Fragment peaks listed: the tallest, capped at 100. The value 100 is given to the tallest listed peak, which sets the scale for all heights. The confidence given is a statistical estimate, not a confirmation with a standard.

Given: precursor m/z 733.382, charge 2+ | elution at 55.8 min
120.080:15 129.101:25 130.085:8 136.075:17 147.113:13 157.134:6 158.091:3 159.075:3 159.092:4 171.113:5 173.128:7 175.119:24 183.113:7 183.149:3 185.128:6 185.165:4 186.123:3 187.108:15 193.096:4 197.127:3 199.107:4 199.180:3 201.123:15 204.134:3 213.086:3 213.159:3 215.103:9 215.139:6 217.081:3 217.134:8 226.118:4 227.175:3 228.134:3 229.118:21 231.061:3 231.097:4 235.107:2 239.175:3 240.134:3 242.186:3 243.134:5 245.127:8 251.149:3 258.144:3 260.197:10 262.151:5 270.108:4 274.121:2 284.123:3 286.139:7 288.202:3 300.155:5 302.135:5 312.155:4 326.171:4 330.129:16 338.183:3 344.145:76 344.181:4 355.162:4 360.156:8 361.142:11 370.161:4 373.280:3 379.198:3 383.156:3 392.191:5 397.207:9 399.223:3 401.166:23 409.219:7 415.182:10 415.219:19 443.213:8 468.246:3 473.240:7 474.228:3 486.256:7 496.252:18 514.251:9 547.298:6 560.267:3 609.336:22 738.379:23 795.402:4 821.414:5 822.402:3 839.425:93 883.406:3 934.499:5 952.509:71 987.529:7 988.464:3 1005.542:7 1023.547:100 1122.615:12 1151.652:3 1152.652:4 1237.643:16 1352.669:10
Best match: LDDVAITELSFSR (99%)
Theoretical neutral mass: 1464.7460 Da | Explained intensity: 72% | Bonds covered: 12 of 12 | Measured neutral mass: 1464.749 Da
Peak labels:
imm(F): 120.080
int AI-CO: 157.134
y1-NH3: 158.091
int VA: 171.113
y1: 175.119
int AI: 185.128
int DV-CO: 187.108
int IT-H2O: 197.127
a2: 201.123
int TE-H2O: 213.086
int DV: 215.103
int IT: 215.139
b2: 229.118
int DD: 231.061
int TE: 231.097
int SF: 235.107
int EL: 243.134
y2-NH3: 245.127
y2: 262.151
int DVA: 286.139
int ITE-H2O: 326.171
int DDV: 330.129
b3: 344.145
int ITE: 344.181
y3-NH3: 392.191
int DVAI: 399.223
int DDVA: 401.166
y3: 409.219
a4: 415.219
b4: 443.213
y8-NH3(2+): 468.246
a5: 486.256
y4: 496.252
b5: 514.251
y5: 609.336
y6: 738.379
y7-H2O: 821.414
y7-NH3: 822.402
y7: 839.425
y8-H2O: 934.499
y8: 952.509
y9-H2O: 1005.542
y9: 1023.547
y10: 1122.615
y11: 1237.643
y12: 1352.669

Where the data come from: Species: Homo sapiens. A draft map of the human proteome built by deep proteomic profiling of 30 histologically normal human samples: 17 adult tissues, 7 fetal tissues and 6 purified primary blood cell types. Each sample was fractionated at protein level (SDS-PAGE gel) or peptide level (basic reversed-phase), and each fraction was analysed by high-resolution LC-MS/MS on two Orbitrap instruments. The sample: clinical group: histologically normal; time: fetal; material: liver; extract: basic reversed-phase peptide fractionation; method: basic reversed-phase fractionation, LTQ Orbitrap Elite; fraction: 14. Tandem mass spectra were obtained by HCD.